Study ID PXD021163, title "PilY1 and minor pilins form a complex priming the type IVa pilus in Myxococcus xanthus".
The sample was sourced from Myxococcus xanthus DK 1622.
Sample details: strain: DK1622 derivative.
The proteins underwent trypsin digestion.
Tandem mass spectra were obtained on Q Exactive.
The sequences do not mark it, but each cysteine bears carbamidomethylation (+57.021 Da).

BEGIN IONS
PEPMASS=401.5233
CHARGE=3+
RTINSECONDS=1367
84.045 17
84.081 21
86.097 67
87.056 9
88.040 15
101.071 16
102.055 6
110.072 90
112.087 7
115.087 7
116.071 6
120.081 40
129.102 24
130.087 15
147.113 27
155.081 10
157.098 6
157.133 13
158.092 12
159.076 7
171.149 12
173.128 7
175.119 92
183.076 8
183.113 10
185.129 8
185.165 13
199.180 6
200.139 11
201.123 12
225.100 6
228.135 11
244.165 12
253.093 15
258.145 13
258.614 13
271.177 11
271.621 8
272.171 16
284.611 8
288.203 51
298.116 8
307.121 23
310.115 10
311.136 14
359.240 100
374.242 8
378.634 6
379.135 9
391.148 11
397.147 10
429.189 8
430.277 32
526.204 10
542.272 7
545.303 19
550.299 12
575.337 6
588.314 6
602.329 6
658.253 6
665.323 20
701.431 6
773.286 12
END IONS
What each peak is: [(175.119, "y1"), (288.203, "y2"), (359.240, "y3"), (430.277, "y4"), (545.303, "y5"), (310.115, "b3"), (397.147, "b4"), (658.253, "b6"), (773.286, "b7"), (158.092, "y1-NH3"), (271.177, "y2-NH3"), (379.135, "b4-H2O"), (526.204, "b5-H2O"), (378.634, "b7-NH3^2+"), (157.133, "internal AL-CO"), (185.129, "internal AL"), (225.100, "internal HS"), (253.093, "internal DH"), (86.097, "immonium L/I"), (87.056, "immonium N"), (88.040, "immonium D"), (110.072, "immonium H"), (112.087, "immonium R-NH3"), (120.081, "immonium F")]
Shortlist:
1. GDHSFNDAALR, probability 0.99
Modified residues: none; Chemical formula: C50H75N17O18; Theoretical neutral mass: 1201.5476 Da; Share of listed intensity explained: 59%; Bond coverage: 7 of 10; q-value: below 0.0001; Source protein: Lipoprotein, BMP family (MXAN_5711, Q1D0H4); Neutral mass: 1201.548 Da; Order not fixed by the main ion series: G1-H3, F5-N6